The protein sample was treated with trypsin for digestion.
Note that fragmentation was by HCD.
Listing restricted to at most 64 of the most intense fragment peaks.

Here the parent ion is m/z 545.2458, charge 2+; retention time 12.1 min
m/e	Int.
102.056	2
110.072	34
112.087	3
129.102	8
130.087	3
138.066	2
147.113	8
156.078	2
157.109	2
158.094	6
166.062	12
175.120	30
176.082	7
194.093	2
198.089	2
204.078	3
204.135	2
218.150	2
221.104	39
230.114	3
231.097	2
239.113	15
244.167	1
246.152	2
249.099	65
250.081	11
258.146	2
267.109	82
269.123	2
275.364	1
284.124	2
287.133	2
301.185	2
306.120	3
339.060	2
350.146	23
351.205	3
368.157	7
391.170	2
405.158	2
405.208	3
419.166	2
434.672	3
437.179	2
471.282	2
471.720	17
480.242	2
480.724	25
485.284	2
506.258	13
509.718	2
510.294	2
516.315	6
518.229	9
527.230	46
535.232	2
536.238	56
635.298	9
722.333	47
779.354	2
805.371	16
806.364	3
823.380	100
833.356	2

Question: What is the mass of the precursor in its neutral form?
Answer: 1088.477 Da [(m/z − 1.00728) × 2].

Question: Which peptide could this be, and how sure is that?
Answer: {"EHTSETTER": "99%"}

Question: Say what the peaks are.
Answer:
102.056: a(1)
110.072: immonium H
112.087: immonium R-NH3
157.109: y(1)-H2O
158.094: y(1)-NH3
175.120: y(1)
231.097: int(ET)
239.113: a(2)
249.099: b(2)-H2O
267.109: b(2)
287.133: y(2)-NH3
350.146: b(3)-H2O
368.157: b(3)
405.208: y(3)
437.179: b(4)-H2O
471.720: y(8)-H2O++
480.724: y(8)++
506.258: y(4)
536.238: prec-H2O++
635.298: y(5)
722.333: y(6)
805.371: y(7)-H2O
823.380: y(7)

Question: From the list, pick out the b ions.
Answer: b2 and b3.

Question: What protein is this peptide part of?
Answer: Centromere protein F (CENPF, P49454), residues 1676 to 1684.

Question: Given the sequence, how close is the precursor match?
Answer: The m/z should be 545.2440 in theory, so the error is +3.3 ppm.